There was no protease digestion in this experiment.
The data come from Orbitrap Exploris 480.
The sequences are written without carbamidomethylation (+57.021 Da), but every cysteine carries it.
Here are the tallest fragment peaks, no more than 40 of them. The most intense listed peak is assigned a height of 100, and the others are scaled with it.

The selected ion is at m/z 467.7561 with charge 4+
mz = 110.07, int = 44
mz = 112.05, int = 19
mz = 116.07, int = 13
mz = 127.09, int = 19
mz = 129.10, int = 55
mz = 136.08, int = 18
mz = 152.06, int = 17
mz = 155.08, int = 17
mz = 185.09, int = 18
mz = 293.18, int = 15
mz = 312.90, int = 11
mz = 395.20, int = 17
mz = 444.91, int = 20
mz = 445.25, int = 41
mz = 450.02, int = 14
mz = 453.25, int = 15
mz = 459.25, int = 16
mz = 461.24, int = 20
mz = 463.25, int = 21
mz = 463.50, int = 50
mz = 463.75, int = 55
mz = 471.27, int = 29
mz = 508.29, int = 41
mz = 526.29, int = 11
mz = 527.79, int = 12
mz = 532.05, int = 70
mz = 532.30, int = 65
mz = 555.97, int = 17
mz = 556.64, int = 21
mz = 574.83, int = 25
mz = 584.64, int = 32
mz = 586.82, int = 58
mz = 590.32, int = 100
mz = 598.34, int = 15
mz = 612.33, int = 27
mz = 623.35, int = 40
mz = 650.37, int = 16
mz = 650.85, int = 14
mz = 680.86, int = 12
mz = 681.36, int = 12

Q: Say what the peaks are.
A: 395.20 (y3 +YRG); 508.29 (y4 +L); 586.82 (y10++); 650.85 (y11++ +Q); 556.64 (y14+++ +RNP); 590.32 (y15+++ +T); 471.27 (b4); 612.33 (b11++); 680.86 (b12++ +H); 463.25 (precursor-H2O++++); 463.50 (precursor-NH3++++); 110.07 (imm. H); 136.08 (imm. Y); 463.75 (precursor-NH3++++ 13C); 681.36 (b12++ 13C)

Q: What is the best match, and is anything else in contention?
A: VTRNPQTARQAHLYRG 0.99

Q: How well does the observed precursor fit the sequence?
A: We calculate m/z 467.7554, so the error is +1.5 ppm.

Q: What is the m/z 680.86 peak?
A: Peak at m/z 680.86, assigned b12++: the first 12 residues (VTRNPQTARQAH), charge 2+.

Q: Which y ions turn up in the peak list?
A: y3, y4, y10, y11, y14 and y15.

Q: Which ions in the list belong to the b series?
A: b4, b11 and b12.